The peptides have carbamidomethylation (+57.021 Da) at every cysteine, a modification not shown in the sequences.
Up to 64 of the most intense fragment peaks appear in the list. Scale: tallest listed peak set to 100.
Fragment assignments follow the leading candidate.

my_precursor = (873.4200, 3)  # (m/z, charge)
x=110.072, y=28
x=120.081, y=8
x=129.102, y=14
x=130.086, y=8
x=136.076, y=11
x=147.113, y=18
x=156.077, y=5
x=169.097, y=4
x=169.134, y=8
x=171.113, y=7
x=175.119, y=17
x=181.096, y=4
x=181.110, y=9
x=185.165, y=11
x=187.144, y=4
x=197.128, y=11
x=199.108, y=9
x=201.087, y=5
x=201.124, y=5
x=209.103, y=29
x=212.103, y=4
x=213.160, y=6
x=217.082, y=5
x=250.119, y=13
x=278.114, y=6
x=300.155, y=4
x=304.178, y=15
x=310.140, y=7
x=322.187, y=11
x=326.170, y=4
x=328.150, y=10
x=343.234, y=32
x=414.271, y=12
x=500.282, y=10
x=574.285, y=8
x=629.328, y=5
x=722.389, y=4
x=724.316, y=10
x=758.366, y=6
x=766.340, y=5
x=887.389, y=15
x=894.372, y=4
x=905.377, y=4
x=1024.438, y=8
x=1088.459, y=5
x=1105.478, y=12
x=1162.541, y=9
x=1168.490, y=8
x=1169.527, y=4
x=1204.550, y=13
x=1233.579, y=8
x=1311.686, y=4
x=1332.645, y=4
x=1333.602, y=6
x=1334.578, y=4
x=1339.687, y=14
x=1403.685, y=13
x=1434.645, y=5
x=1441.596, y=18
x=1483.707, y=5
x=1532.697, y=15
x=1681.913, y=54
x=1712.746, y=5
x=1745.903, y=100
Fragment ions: 175.119 is y1, 724.316 is y6, 887.389 is y7, 1024.438 is y8, 1168.490 is y10, 1441.596 is y13, 1712.746 is y16, 209.103 is b2, 322.187 is b3, 722.389 is b7, 304.178 is b3-H2O, 181.110 is a2, 300.155 is int. IGE, 110.072 is immonium H, 120.081 is immonium F, 136.076 is immonium Y
Top candidate: HALIGETLAATVGTDGSHYGNACFR [0.90]
Modified residues: only the fixed ones
Elemental formula: C112H172N34O37S
Monoisotopic mass: 2617.2343 Da
Precursor error: +1.5 ppm
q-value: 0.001
Observed mass: 2617.238 Da

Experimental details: Organisms in this study: Spodoptera frugiperda and Trichoplusia ni. The sample: strain: Sf21; material: cells; extract: tryptic peptides, high pH reversed-phase prefractionated; method: MaxQuant Andromeda peak list, HCD FTMS. Enzymatic digestion was performed using trypsin. Fragment m/z values are singly charged equivalents where a charge could be assigned, and as recorded otherwise.